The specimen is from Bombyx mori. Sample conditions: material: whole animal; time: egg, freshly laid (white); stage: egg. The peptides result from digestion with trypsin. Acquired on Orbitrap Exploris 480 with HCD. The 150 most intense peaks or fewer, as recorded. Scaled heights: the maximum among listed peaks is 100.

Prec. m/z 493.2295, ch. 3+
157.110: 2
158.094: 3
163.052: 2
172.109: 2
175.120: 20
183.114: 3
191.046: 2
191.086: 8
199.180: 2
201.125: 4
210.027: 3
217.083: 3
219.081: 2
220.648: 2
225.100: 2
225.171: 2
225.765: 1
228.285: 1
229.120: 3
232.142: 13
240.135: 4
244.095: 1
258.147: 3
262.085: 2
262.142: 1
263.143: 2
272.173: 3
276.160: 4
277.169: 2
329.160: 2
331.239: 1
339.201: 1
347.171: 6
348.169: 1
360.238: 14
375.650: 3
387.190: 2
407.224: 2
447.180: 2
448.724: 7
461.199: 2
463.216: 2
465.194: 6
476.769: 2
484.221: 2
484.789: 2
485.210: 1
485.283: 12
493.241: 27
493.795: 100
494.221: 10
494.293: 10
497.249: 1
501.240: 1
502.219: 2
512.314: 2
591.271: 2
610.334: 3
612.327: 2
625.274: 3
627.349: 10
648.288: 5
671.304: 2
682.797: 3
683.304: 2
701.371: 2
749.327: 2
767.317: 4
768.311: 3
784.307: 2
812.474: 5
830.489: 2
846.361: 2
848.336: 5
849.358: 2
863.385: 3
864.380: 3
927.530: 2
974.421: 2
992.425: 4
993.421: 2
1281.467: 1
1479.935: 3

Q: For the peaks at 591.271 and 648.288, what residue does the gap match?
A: A gap of 57.017 fits glycine (G), residue mass 57.021.

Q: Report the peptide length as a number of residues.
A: 13 residues.

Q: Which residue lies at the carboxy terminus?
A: Lysine, i.e. K.

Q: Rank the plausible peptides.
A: LDEKENTGGEEEK 0.99

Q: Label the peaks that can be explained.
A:
* 201.13 = a2
* 229.12 = b2
* 258.15 = y2-H2O
* 276.16 = y2
* 387.19 = y3-H2O
* 591.27 = y5
* 625.27 = y11^2
* 648.29 = y6
* 682.80 = y12^2
* 683.30 = y12^2 M+1
* 749.33 = y7
* 846.36 = y8-NH3
* 863.39 = y8
* 974.42 = y9-H2O
* 992.43 = y9
* 993.42 = y9 M+1

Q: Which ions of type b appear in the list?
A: b2.

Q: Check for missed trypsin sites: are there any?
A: The missed-cleavage count is 1, with no cut after K4.

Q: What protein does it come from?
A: Density-regulated protein (101745156, A0A8R1WLG0), residues 59 to 71.